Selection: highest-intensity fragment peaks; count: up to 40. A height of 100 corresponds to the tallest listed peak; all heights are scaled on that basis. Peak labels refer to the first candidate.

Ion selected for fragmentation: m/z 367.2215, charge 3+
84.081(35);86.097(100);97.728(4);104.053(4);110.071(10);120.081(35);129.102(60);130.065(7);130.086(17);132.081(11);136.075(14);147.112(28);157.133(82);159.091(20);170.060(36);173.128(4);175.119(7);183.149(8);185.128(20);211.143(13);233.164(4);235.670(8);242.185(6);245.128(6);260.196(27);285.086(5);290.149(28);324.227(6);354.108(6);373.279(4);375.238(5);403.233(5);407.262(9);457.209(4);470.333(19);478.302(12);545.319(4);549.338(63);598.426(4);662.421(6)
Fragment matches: immonium K-NH3 at 84.081, immonium L/I at 86.097, y1-H2O at 129.102, y1-NH3 at 130.086, y1 at 147.112, immonium W at 159.091, y4^2+ at 235.670, y2-H2O at 242.185, y2 at 260.196, internal PLL at 324.227, y3 at 373.279, y4 at 470.333, y5 at 598.426
Peptide: WDSIKPLLK
Conf.: 0.99
Modified residues: none
Elemental formula: C53H86N12O13
Intensity explained: 45%
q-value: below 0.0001
From protein: Triple functional domain protein (Trio, Q0KL02)
Protein positions: 135-143
Measured neutral mass: 1098.643 Da
Probably mixed in: ALAAFLK, 2+, precursor 367.23. Ions: b2 at 185.128, y3 at 407.262, y4 at 478.302, y5 at 549.338, y6 at 662.421

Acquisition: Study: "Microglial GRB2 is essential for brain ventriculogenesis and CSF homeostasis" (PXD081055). This one is from Mus musculus. Conditions of this sample: material: whole brain; genotype: microglia-specific Grb2 knockout (Cx3cr1-Cre Grb2 fl/fl); health: hydrocephalus. The peptides come from proteins digested with trypsin. Peptides were fragmented with HCD and the spectra were recorded on Q Exactive Plus.